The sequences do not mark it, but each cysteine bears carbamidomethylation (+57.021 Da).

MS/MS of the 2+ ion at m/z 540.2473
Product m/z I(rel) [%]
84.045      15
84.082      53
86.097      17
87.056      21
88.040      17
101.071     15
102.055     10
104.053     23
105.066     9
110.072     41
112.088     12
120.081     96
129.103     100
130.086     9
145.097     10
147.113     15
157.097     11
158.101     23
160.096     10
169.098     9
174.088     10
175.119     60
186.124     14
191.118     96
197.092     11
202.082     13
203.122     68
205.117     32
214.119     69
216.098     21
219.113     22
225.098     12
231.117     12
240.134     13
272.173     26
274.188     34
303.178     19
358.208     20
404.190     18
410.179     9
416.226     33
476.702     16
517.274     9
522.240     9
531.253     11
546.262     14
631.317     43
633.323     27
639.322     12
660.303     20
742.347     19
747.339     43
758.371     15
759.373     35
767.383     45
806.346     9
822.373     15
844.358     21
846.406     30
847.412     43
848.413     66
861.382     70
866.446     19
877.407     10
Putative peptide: AFNSNNEQR (very high, 99%)
PTMs: none
Formula: C43H66N16O17
Monoisotopic mass: 1078.4792 Da
Error: +0.8 ppm
Share of listed intensity explained: 31%
Precursor neutral mass: 1078.480 Da
Stretches of unproven order: A1-F2, N6-E7
Peaks accounted for:
120.081: immonium F
191.118: a2
861.382: y7
175.119: y1
747.339: y6
219.113: b2
844.358: y7-NH3
87.056: immonium N
660.303: y5
303.178: y2
101.071: immonium Q
84.045: immonium E-H2O
546.262: y4
112.088: immonium R-NH3
102.055: immonium E

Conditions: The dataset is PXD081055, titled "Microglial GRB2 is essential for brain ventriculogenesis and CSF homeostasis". Source species: Mus musculus. Conditions of this sample: material: whole brain; genotype: wild type (Grb2 fl/fl control). The digest was prepared with trypsin. Measured on Q Exactive Plus (HCD).